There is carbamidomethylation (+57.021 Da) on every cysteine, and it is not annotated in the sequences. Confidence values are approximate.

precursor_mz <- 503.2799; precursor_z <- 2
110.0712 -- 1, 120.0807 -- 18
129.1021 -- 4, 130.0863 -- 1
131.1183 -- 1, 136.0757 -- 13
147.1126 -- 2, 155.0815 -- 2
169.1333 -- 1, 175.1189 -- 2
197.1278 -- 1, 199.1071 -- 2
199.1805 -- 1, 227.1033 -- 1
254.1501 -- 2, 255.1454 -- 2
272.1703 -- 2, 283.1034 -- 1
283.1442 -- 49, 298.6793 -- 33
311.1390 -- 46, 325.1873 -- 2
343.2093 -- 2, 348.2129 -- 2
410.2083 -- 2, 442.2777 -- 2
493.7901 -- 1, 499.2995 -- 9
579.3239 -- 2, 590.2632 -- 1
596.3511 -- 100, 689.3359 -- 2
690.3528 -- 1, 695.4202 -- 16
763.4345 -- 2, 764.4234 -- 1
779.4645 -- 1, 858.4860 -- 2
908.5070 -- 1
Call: FYVPGVAPR
Assignment confidence: 0.99
Elemental formula: C49H72N12O11; Calculated monoisotopic mass: 1004.5444 Da; Intensity explained: 92%; Cleavages seen: 8 of 8; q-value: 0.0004; Termini: one end was not made by the enzyme
Assignments:
120.0807 → immonium F
136.0757 → immonium Y
155.0815 → internal-PG
169.1333 → internal-VP-CO
175.1189 → y1+
197.1278 → internal-VP
254.1501 → internal-VPG
255.1454 → y2-NH3+
272.1703 → y2+
283.1442 → a2+
298.6793 → y6++
311.1390 → b2+
325.1873 → internal-PGVA
343.2093 → y3+
348.2129 → y7++
410.2083 → b3+
442.2777 → y4+
499.2995 → y5+
579.3239 → y6-NH3+
596.3511 → y6+
695.4202 → y7+
858.4860 → y8+

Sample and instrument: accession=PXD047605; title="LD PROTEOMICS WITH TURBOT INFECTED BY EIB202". Species sampled: Scophthalmus maximus. Recorded for this sample: material: liver lipid droplets; time: 48 hours post-injection; treatment: PBS injection (control). Peptides were generated by digestion with trypsin. Instrument used: Q Exactive HF. Fragmentation used: HCD.